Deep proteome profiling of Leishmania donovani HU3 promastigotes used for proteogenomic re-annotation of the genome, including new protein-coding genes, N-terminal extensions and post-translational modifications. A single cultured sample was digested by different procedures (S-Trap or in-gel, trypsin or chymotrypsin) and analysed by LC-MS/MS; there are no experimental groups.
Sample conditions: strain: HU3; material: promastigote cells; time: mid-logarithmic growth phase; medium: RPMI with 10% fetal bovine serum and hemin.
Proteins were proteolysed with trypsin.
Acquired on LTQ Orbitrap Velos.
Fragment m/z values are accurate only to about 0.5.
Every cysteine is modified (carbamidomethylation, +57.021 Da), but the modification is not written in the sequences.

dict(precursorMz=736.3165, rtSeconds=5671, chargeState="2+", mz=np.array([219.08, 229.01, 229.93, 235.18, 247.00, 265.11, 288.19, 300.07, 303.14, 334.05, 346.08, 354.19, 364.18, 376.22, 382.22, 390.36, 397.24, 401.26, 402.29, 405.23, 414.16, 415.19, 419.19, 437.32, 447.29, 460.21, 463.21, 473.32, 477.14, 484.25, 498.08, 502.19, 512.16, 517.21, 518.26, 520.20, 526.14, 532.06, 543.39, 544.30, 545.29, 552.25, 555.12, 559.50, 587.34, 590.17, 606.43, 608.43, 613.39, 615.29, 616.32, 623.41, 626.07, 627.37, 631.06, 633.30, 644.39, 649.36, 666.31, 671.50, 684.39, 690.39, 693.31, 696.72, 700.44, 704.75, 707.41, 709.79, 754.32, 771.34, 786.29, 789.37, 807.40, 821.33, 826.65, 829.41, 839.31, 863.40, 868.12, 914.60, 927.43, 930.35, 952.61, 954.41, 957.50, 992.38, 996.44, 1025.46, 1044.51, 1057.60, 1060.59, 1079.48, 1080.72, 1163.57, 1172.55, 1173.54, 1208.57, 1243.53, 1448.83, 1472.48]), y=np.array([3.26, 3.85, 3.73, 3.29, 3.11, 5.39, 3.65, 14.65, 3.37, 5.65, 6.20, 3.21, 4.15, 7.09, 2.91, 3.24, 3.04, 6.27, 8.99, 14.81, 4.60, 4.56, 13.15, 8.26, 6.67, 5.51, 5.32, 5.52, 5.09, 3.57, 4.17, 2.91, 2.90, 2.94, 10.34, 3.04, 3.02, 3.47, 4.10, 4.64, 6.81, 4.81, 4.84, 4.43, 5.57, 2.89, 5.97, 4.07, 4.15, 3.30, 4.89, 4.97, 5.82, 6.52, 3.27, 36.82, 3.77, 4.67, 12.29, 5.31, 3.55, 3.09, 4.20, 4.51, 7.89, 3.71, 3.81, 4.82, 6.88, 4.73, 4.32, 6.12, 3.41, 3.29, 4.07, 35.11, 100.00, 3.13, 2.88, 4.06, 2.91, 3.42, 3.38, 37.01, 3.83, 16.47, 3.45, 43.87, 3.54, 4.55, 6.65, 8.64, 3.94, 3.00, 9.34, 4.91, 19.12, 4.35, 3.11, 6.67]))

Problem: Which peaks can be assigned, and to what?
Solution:
300.07 b3
397.24 y3
419.19 a4
447.29 b4
518.26 b5
615.29 b6-H2O
627.37 y5
633.30 b6
821.33 y7-H2O
839.31 y7
954.41 y8
1025.46 y9
1172.55 y10
1173.54 y10 M+1
1243.53 y11

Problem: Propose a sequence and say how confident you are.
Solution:
* LDAFADPDDDYSK (prob. 99%)

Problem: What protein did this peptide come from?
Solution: Cytochrome c oxidase subunit V, putative (CGC20_5300, A0A3Q8IDX4), residues 117 to 129.

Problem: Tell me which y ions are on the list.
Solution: y3, y5, y7, y8, y9, y10 and y11.

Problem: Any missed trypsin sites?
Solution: No.